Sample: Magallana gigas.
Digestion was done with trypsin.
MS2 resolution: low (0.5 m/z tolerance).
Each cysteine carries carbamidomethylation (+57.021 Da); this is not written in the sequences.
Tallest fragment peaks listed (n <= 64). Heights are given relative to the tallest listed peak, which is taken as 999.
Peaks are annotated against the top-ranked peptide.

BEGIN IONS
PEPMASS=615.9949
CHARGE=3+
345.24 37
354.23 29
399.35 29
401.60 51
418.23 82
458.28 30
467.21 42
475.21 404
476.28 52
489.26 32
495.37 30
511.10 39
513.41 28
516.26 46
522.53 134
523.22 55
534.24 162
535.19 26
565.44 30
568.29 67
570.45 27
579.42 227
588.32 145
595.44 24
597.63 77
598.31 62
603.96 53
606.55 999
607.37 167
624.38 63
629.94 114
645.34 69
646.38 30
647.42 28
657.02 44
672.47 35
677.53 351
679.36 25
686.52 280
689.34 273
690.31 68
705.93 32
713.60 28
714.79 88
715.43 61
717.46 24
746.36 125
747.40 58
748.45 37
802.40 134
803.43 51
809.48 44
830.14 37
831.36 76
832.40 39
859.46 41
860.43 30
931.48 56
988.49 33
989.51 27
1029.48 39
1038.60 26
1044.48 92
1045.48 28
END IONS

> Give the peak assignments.
y3 at 418.23; y4 at 475.21; y4 isotope at 476.28; b4-H2O at 516.26; y9 2+ at 522.53; b4 at 534.24; b4 isotope at 535.19; b10 2+ at 579.42; y5 at 588.32; b11 2+ at 629.94; y12 2+ at 657.02; b12-H2O 2+ at 677.53; b12 2+ at 686.52; y6 at 689.34; y6 isotope at 690.31; b13 2+ at 714.79; b6 at 746.36; b6 isotope at 747.40; y7 at 802.40; y15 2+ at 859.46; b8 at 931.48; b9 at 1044.48; b9 isotope at 1045.48

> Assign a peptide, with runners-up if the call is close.
KYELPDGQIITIGNER, probability 99%

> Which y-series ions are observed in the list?
y3, y4, y5, y6, y7, y9, y12 and y15.